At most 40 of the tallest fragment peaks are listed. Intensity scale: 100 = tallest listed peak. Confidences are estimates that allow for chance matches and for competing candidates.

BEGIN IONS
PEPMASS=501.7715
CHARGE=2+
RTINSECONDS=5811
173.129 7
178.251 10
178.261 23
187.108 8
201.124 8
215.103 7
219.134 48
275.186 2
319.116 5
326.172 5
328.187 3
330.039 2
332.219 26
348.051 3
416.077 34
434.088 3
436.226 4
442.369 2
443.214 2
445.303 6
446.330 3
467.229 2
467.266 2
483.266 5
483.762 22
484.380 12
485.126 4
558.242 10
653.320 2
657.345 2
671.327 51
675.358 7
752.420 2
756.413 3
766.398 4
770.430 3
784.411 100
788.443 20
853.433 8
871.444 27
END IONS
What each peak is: 784.41 (b7), 671.33 (b6), 219.13 (y2), 871.44 (b8), 332.22 (y3), 788.44 (y7), 558.24 (b5), 187.11 (a2), 853.43 (b8-H2O), 201.12 (y2-H2O), 675.36 (y6), 215.10 (b2), 445.30 (y4), 766.40 (b7-H2O), 770.43 (y7-H2O), 328.19 (b3), 756.41 (a7), 657.35 (y6-H2O), 653.32 (b6-H2O), 443.21 (b4)
Suggested sequence: DVIDDIISL, secure, 99%
Error: +0.4 ppm
Bonds covered: 7 of 8
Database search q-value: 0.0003
Protein's organism: Homo sapiens
Order taken from the database: D1-V2

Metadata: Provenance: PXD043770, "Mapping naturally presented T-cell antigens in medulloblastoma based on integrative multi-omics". The analysed material came from Homo sapiens. Sample details: material: brain tumor tissue; clinical group: medulloblastoma; extract: HLA class I immunoprecipitation (W6/32). No enzymatic digestion preceded the measurement of these peptides. Instrument: Orbitrap Fusion Lumos, CID.